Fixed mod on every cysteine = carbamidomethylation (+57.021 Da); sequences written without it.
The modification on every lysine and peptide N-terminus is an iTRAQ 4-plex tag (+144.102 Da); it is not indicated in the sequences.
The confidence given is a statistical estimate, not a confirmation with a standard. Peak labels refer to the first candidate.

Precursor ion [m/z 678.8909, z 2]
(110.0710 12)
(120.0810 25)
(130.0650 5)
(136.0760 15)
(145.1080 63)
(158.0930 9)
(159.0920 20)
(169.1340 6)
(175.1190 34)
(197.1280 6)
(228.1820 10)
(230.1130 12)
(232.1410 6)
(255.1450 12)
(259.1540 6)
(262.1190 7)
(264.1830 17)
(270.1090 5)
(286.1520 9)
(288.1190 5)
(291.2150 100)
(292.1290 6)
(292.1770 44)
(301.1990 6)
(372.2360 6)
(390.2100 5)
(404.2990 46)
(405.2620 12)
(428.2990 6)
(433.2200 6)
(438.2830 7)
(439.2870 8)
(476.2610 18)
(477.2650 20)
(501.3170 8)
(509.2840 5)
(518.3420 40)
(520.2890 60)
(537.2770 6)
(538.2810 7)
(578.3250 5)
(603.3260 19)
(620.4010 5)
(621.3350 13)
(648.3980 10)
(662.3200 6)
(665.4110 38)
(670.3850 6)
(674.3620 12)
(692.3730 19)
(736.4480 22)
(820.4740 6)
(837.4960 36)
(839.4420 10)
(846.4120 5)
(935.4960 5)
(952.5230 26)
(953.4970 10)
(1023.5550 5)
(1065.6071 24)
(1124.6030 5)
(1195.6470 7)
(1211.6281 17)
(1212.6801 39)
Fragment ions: 120.0810 [Imm-F] | 145.1080 [tag ion] | 262.1190 [FN internal] | 264.1830 [a1] | 270.1090 [DTA-18 internal] | 288.1190 [DTA internal] | 291.2150 [y1] | 292.1770 [b1] | 404.2990 [y2] | 405.2620 [b2] | 501.3170 [y3-17] | 518.3420 [y3] | 520.2890 [b3] | 603.3260 [b4-18] | 621.3350 [b4] | 665.4110 [y4] | 670.3850 [parent-17(2+)] | 674.3620 [b5-18] | 692.3730 [b5] | 736.4480 [y5] | 820.4740 [y6-17] | 837.4960 [y6] | 839.4420 [b6] | 935.4960 [y7-17] | 952.5230 [y7] | 1065.6071 [y8]
ID: FLDTAFNLK (99%)
Backbone bonds with an ion: 8 of 8
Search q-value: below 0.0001
Species: Mus musculus

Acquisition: The sample was obtained from Mus musculus. Conditions of this sample: material: sperm; itraq mix: Cmtm4 knockout and wild type. Digestion of the proteins employed trypsin. MS instrument: Q Exactive.